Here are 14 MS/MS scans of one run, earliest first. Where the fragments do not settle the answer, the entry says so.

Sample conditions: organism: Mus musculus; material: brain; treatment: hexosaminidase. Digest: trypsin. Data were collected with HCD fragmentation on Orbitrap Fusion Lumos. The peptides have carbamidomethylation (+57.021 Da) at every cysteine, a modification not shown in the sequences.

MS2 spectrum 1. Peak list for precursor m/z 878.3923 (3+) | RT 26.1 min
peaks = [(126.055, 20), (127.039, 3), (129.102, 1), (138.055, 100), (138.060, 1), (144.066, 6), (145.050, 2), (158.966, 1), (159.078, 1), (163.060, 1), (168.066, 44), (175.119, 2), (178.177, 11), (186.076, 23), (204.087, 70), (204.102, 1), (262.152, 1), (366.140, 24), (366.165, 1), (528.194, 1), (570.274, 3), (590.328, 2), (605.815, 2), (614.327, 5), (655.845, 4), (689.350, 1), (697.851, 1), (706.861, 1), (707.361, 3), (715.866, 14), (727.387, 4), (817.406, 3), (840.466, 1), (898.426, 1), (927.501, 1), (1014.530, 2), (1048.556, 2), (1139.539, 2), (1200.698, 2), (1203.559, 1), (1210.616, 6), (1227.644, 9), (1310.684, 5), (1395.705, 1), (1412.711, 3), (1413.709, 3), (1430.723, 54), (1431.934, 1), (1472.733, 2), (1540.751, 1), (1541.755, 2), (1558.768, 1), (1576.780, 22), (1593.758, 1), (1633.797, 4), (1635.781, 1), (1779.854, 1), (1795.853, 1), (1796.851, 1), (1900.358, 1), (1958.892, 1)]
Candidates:
- VN[Glycan:HexNAc3Hex4Fuc1]SSLHSQISR as its M+2 isotope - fairly confident
PTMs: an N-glycan of composition HexNAc3Hex4Fuc1 on N2
Backbone bonds with an ion: 7 of 10
Source protein: Laminin subunit gamma-1 (Lamc1, P02468)
Organism: Mus musculus
Identified fragments: HexNAc fragment 138.055, HexNAc fragment 144.066, HexNAc-2H2O 168.066, y1 175.119, HexNAc-H2O 186.076, HexNAc 204.087, y2 262.152, HexHexNAc 366.140, Hex2HexNAc 528.194, y5 590.328, Y0^2+ 614.327, b7-H2O 707.361, Y1^2+ 715.866, y6 727.387, Y2^2+ 817.406, y7 840.466, Y3^2+ 898.426, y8 927.501, y9 1014.530, Y0 1227.644, Y1 1430.723, Y1+Fuc 1576.780, Y2 1633.797, Y2+Fuc 1779.854, Y3 1795.853, Y3 isotope 1796.851

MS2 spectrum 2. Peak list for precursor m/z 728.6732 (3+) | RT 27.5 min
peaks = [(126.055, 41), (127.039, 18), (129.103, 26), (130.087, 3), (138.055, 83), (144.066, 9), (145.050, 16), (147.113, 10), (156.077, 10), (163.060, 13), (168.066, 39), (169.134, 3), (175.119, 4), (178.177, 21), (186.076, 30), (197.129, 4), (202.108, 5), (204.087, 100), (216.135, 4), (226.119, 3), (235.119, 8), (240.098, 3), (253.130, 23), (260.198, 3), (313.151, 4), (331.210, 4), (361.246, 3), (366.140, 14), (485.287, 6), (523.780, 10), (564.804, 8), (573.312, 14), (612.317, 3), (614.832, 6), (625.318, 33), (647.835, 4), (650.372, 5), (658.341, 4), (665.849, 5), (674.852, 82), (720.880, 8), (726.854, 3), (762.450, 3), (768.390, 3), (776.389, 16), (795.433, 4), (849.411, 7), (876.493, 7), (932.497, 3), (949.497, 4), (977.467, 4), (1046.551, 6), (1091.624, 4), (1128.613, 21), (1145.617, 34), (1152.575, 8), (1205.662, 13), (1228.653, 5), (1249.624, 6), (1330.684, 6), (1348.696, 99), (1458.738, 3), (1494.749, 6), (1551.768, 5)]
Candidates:
- VPGN[Glycan:HexNAc2Hex3Fuc1]QTSTTLK - fairly confident
PTMs: an N-glycan of composition HexNAc2Hex3Fuc1 on N4
Precursor mass error: +6.3 ppm
Backbone bonds with an ion: 6 of 10
Identified fragments: y1-H2O 129.103, y1-NH3 130.087, HexNAc fragment 138.055, HexNAc fragment 144.066, y1 147.113, HexNAc-2H2O 168.066, a2 169.134, HexNAc-H2O 186.076, b2 197.129, HexNAc 204.087, y2 260.198, y3 361.246, HexHexNAc 366.140, y10^2+ 523.780, Y0^2+ 573.312, y6 650.372, Y1^2+ 674.852, Y2^2+ 776.389, y9 949.497, y10 1046.551, Y0 1145.617, Y1 1348.696, Y1+Fuc 1494.749, Y2 1551.768

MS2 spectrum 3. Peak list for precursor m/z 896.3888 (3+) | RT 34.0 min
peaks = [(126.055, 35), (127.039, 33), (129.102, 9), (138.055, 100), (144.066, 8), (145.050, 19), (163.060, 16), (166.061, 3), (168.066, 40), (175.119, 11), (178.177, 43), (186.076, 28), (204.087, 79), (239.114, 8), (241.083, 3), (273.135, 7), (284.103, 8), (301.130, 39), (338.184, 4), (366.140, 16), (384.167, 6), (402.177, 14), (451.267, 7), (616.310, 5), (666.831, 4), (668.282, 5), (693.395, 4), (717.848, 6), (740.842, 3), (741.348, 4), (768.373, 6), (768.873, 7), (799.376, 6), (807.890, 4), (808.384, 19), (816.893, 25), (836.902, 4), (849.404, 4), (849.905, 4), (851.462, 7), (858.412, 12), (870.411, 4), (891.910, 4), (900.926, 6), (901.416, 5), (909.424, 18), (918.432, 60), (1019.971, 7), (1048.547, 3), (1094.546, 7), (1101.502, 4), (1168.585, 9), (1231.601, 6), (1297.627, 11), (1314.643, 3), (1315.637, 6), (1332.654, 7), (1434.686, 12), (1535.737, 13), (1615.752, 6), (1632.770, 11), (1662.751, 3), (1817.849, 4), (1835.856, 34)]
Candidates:
- YHTHEN[Glycan:HexNAc2Hex4]GTLEIYR - fairly confident
PTMs: an N-glycan of composition HexNAc2Hex4 on N6
Precursor mass error: +2.0 ppm
Backbone bonds with an ion: 9 of 12
Source protein: Neural cell adhesion molecule L1-like protein (Chl1, P70232)
Organism: Mus musculus
Identified fragments: HexNAc fragment 138.055, HexNAc fragment 144.066, HexNAc-2H2O 168.066, y1 175.119, HexNAc-H2O 186.076, HexNAc 204.087, int. HT 239.114, a2 273.135, b2 301.130, y2 338.184, HexHexNAc 366.140, b3-H2O 384.167, b3 402.177, y3 451.267, y10^2+ 616.310, y11^2+ 666.831, b5 668.282, y5 693.395, Y0^2+ 816.893, y7 851.462, Y1^2+ 918.432, Y2^2+ 1019.971, y9 1094.546, y10 1231.601, y11-H2O 1314.643, y11-NH3 1315.637, y11 1332.654, Y0 1632.770, Y1 1835.856

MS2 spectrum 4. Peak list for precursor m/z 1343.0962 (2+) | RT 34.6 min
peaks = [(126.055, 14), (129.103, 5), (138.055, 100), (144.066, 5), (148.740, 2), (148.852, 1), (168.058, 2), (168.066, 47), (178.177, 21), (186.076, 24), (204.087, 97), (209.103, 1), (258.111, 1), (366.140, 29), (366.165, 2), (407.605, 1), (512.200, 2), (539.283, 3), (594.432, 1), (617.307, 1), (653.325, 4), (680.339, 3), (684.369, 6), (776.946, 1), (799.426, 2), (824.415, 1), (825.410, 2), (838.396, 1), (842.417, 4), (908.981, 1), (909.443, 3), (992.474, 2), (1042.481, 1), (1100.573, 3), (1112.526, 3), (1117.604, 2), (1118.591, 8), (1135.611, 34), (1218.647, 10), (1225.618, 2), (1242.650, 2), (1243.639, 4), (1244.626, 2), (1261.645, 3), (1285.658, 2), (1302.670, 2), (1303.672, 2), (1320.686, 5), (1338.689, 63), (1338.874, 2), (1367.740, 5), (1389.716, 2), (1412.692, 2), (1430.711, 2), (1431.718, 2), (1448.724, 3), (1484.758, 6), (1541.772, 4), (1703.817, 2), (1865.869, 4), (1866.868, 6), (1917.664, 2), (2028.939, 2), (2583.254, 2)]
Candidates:
- IIAANNSGTFK, glycosylated (about 1550 Da of glycan, composition uncertain) - fairly confident
Identified fragments: y1-H2O 129.103, HexNAc fragment 138.055, HexNAc fragment 144.066, HexNAc-2H2O 168.066, HexNAc-H2O 186.076, HexNAc 204.087, HexHexNAc 366.140, HexHexNAcFuc 512.200, y5 539.283, y6 653.325, b7 684.369, b9-NH3 825.410, y9 909.443, Y0 1135.611, Y1 1338.689, Y1+Fuc 1484.758, Y2 1541.772, Y3 1703.817, Y4 1865.869, Y4 isotope 1866.868

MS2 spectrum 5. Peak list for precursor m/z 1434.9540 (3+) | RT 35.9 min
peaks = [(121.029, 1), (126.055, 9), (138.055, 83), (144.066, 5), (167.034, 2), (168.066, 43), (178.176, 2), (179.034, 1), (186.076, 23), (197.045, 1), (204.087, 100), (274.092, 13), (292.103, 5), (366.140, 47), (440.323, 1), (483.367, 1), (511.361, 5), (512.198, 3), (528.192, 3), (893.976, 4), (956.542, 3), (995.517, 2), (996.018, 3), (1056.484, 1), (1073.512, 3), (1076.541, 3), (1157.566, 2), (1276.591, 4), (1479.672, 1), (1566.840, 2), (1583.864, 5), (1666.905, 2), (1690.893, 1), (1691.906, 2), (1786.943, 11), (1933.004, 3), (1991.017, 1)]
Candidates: no confident match

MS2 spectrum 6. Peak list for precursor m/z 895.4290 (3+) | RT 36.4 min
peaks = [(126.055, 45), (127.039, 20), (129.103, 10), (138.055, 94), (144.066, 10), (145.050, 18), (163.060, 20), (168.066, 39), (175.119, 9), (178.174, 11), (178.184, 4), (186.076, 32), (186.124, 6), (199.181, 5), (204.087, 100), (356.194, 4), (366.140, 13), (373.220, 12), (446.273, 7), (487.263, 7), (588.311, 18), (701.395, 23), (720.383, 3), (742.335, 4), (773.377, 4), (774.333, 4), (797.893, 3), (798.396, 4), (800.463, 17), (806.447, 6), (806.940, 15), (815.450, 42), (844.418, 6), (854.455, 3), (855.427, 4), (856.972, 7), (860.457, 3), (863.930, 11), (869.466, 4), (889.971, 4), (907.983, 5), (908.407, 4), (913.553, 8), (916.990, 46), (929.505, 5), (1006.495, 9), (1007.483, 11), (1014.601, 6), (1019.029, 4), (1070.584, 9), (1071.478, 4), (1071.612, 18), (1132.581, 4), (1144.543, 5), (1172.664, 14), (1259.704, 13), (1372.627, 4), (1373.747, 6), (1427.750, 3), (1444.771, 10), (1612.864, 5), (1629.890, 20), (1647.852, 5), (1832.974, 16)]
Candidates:
- GKAN[Glycan:HexNAc2Hex4]STGTLVITNPTR - fairly confident
PTMs: an N-glycan of composition HexNAc2Hex4 on N4
Precursor mass error: +3.9 ppm
Backbone bonds with an ion: 13 of 15
Source protein: Contactin-1 (Cntn1, P12960)
Organism: Mus musculus
Identified fragments: HexNAc fragment 138.055, HexNAc fragment 144.066, HexNAc-2H2O 168.066, y1 175.119, HexNAc-H2O 186.076, b2 186.124, HexNAc 204.087, y3-NH3 356.194, HexHexNAc 366.140, y3 373.220, y4 487.263, y5 588.311, y6 701.395, y7 800.463, Y0^2+ 815.450, y8 913.553, Y1^2+ 916.990, b10 929.505, y9 1014.601, y10 1071.612, y11 1172.664, y12 1259.704, y13 1373.747, y14-NH3 1427.750, y14 1444.771, Y0 1629.890, Y1 1832.974

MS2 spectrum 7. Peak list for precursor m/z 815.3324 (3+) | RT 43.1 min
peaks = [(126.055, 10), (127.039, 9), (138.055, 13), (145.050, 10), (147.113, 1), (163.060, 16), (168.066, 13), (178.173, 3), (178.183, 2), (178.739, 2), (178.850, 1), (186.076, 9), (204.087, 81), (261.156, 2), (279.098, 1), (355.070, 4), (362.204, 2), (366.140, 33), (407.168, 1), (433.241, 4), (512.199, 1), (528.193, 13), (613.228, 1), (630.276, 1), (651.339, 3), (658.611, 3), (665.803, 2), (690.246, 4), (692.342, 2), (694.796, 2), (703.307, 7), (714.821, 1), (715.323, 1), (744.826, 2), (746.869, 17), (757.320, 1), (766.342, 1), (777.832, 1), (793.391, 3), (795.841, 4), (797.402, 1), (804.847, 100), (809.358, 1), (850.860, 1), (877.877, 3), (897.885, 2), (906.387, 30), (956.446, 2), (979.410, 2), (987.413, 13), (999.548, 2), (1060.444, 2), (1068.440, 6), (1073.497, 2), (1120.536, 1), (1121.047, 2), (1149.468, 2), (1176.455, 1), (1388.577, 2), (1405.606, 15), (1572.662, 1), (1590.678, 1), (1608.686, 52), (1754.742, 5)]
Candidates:
- DYGN[Glycan:HexNAc2Hex3Fuc1]YTCVATNK - fairly confident
PTMs: an N-glycan of composition HexNAc2Hex3Fuc1 on N4
Precursor mass error: +0.9 ppm
Backbone bonds with an ion: 8 of 11
Identified fragments: HexNAc fragment 138.055, y1 147.113, HexNAc-2H2O 168.066, HexNAc-H2O 186.076, HexNAc 204.087, y2 261.156, b2 279.098, y3 362.204, HexHexNAc 366.140, y4 433.241, HexHexNAcFuc 512.199, Hex2HexNAc 528.193, b5 613.228, Y3^3+ 658.611, y6 692.342, Y0^2+ 703.307, y7 793.391, Y1^2+ 804.847, Y1+Fuc^2+ 877.877, Y2^2+ 906.387, y8 956.446, Y2+Fuc^2+ 979.410, Y3^2+ 987.413, Y4^2+ 1068.440, Y5^2+ 1149.468, Y0 1405.606, Y1 1608.686, Y1+Fuc 1754.742

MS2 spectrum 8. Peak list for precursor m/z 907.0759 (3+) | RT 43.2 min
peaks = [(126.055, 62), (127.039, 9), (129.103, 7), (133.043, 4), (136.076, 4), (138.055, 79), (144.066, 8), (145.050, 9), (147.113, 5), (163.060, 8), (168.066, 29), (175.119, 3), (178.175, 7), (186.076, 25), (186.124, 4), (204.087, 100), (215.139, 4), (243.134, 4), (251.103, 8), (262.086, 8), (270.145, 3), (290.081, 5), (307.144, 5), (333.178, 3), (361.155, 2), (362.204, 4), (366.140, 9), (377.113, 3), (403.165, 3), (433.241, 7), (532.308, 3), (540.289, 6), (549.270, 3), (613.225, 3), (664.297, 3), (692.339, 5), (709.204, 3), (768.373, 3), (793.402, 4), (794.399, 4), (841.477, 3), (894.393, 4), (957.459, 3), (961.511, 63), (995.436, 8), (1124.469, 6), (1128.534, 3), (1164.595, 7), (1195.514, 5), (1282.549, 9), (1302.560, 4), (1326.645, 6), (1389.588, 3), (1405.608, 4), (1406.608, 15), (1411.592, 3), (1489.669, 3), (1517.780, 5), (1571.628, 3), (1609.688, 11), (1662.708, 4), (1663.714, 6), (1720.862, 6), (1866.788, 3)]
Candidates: unidentified

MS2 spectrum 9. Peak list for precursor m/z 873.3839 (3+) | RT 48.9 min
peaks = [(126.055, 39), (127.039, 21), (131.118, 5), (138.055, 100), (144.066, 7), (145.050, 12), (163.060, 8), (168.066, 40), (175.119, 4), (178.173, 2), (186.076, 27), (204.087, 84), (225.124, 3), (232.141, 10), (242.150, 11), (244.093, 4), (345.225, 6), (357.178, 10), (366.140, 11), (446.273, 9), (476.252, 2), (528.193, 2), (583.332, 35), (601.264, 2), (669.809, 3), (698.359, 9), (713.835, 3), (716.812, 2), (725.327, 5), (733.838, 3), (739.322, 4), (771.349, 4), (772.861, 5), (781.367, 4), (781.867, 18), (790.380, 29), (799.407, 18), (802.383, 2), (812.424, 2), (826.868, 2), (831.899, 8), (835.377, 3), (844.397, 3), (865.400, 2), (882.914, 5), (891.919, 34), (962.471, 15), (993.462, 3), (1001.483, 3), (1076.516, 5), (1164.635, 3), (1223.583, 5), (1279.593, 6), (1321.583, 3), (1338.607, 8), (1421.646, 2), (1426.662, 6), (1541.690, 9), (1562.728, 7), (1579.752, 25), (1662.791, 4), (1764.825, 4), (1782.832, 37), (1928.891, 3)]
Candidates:
- IQDFN[Glycan:HexNAc2Hex3Fuc1]YTDHTLGR - fairly confident
PTMs: an N-glycan of composition HexNAc2Hex3Fuc1 on N5
Precursor mass error: +4.6 ppm
Backbone bonds with an ion: 12 of 12
Identified fragments: HexNAc fragment 138.055, HexNAc fragment 144.066, HexNAc-2H2O 168.066, y1 175.119, HexNAc-H2O 186.076, HexNAc 204.087, b2-NH3 225.124, y2 232.141, b2 242.150, int. QD 244.093, y3 345.225, b3 357.178, HexHexNAc 366.140, y4 446.273, Hex2HexNAc 528.193, y5 583.332, b5-NH3 601.264, y11^2+ 669.809, y6 698.359, y12-NH3^2+ 725.327, y12^2+ 733.838, Y0^2+ 790.380, y7 799.407, Y1^2+ 891.919, y8 962.471, Y2^2+ 993.462, y9 1076.516, y10 1223.583, y11-NH3 1321.583, y11 1338.607, Y0 1579.752, Y1 1782.832, Y1+Fuc 1928.891

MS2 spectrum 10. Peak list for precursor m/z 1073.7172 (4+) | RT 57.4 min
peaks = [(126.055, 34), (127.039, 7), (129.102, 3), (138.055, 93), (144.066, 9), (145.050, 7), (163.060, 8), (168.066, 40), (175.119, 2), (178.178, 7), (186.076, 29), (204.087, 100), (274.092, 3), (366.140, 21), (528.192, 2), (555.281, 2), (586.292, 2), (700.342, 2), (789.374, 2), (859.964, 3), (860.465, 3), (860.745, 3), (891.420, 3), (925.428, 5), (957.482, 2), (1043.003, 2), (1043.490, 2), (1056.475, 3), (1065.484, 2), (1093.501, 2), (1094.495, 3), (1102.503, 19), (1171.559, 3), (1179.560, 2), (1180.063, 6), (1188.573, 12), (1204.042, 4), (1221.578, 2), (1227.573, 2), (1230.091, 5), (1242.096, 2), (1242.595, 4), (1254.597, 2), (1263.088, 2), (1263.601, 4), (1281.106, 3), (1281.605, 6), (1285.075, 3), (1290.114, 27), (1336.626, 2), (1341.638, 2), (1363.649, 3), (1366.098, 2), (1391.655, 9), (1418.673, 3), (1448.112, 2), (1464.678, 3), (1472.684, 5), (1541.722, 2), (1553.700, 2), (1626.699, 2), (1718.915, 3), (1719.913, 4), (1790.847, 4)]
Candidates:
- HNFRPGTDFVVEYIDSNHTK plus an N-glycan near 1915 Da; its composition is open, taking the precursor as the M+1 isotope peak - fairly confident
Identified fragments: y1-H2O 129.102, HexNAc fragment 138.055, HexNAc fragment 144.066, HexNAc-2H2O 168.066, HexNAc-H2O 186.076, HexNAc 204.087, HexHexNAc 366.140, Hex2HexNAc 528.192, b4 555.281, y5 586.292, b12^2+ 700.342, b8 925.428, b18-NH3^2+ 1056.475, b10 1171.559, Y1^2+ 1290.114, Y2^2+ 1391.655, Y2+Fuc^2+ 1464.678, Y3^2+ 1472.684, Y4^2+ 1553.700, b15 1790.847

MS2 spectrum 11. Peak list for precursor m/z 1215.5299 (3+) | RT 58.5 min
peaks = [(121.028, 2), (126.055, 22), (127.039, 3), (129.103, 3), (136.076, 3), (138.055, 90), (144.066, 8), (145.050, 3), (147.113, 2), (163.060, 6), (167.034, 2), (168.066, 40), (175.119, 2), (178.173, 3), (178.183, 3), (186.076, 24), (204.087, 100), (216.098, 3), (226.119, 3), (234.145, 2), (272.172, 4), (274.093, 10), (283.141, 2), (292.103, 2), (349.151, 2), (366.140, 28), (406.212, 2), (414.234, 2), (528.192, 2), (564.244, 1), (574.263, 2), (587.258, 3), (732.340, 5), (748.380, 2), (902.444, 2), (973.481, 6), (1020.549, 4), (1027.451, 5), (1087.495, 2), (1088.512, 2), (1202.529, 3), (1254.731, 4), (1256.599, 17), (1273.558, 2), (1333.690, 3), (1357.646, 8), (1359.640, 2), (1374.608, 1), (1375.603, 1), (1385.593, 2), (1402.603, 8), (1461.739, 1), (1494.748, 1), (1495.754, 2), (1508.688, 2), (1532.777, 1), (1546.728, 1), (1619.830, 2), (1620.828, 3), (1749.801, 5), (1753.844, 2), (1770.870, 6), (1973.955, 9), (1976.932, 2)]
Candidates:
- ISNVTPADAGIYYCVK with an N-glycan of about 1874 Da, composition not settled - fairly confident
Identified fragments: y1-H2O 129.103, imm. Y 136.076, HexNAc fragment 138.055, HexNAc fragment 144.066, y1 147.113, HexNAc-2H2O 168.066, HexNAc-H2O 186.076, HexNAc 204.087, HexHexNAc 366.140, y3 406.212, b4 414.234, Hex2HexNAc 528.192, y5 732.340, y7 902.444, y8 973.481, y9 1088.512, y11 1256.599, y12 1357.646, Y0 1770.870, Y1 1973.955

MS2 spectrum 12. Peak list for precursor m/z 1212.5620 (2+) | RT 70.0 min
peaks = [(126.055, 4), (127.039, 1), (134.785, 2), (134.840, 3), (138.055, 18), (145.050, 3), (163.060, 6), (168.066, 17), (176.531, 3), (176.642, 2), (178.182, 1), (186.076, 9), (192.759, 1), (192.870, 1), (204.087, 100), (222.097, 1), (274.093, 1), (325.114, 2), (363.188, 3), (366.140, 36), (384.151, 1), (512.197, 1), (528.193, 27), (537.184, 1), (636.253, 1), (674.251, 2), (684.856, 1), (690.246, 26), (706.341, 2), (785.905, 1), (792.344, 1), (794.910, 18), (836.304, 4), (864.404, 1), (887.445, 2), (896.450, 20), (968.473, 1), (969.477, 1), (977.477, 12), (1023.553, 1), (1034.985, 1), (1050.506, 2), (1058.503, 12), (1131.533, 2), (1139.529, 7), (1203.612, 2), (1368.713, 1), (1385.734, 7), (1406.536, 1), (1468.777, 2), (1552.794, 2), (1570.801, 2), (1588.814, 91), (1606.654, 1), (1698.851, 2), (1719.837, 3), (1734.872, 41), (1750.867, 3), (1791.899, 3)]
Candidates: no reliable match

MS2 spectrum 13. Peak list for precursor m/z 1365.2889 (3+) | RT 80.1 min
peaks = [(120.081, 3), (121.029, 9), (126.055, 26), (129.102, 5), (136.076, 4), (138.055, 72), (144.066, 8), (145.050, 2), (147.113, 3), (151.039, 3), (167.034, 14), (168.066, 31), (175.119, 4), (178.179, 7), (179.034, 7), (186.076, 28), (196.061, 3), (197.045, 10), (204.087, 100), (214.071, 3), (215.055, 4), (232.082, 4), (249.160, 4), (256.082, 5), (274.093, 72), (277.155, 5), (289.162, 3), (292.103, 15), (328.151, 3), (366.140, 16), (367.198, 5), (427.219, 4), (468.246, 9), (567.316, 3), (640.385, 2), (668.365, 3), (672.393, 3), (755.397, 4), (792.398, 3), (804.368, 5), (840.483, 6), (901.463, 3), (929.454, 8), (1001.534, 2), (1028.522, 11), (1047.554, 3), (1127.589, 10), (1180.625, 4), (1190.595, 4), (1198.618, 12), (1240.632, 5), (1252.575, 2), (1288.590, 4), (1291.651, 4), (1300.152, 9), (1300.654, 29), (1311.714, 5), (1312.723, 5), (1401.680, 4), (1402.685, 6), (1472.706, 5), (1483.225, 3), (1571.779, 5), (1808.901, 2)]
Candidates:
- YIITWDHVVALSNESTVTGYK with an N-glycan of about 1696 Da, composition not settled, taking the precursor as the M+2 isotope peak - fairly confident
Identified fragments: y1-H2O 129.102, imm. Y 136.076, HexNAc fragment 138.055, HexNAc fragment 144.066, y1 147.113, HexNAc-2H2O 168.066, HexNAc-H2O 186.076, HexNAc 204.087, a2 249.160, b2 277.155, HexHexNAc 366.140, y3 367.198, y4 468.246, y5 567.316, y6 668.365, y7 755.397, b6 792.398, a7 901.463, b7 929.454, b8 1028.522, b9 1127.589, b10-H2O 1180.625, b10 1198.618, Y1^2+ 1300.152, b11 1311.714, b11 isotope 1312.723, Y2^2+ 1401.680

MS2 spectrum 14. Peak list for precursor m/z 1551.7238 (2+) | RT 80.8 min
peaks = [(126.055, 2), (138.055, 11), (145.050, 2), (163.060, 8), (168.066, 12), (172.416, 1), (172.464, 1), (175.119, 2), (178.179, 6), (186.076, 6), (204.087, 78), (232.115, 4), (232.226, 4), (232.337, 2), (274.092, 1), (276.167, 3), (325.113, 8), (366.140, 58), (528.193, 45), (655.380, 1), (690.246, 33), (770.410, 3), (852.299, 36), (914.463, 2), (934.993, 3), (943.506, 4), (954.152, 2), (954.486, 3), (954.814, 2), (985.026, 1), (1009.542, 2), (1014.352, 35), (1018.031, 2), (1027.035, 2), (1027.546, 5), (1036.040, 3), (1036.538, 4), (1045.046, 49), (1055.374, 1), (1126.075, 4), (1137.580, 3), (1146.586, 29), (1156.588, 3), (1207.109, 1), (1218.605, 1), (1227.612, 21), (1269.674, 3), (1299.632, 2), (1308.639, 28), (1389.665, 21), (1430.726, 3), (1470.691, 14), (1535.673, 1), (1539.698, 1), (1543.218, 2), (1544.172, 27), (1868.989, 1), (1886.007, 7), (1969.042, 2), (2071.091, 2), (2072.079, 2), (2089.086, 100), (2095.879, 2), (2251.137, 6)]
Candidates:
- ILIWEDGSLEINN[Glycan:HexNAc2Hex5]ITR - fairly confident
PTMs: an N-glycan of composition HexNAc2Hex5 on N13
Precursor mass error: +5.0 ppm
Backbone bonds with an ion: 8 of 15
Identified fragments: HexNAc fragment 138.055, HexNAc-2H2O 168.066, y1 175.119, HexNAc-H2O 186.076, HexNAc 204.087, y2 276.167, HexHexNAc 366.140, Hex2HexNAc 528.193, b5 655.380, b6 770.410, b8 914.463, Y0^2+ 943.506, b9-H2O 1009.542, b9 1027.546, Y1^2+ 1045.046, Y2^2+ 1146.586, b10 1156.588, Y3^2+ 1227.612, b11 1269.674, Y4^2+ 1308.639, Y5^2+ 1389.665, Y0 1886.007, Y1 2089.086